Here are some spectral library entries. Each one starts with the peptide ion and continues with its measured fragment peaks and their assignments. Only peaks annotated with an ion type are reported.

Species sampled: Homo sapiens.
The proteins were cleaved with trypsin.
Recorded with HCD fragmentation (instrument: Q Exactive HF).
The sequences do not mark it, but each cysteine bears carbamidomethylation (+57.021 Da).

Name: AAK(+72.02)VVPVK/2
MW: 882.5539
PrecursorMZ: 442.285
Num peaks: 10
246.18 8 y2
272.20 16 int K(+72.02)V-CO
300.19 22 int K(+72.02)V
343.20 30 b3
343.23 100 y3
369.22 7 b7++
371.24 12 y6++
399.26 15 int K(+72.02)VV
541.38 35 y5
741.49 27 y6
How sure: fairly high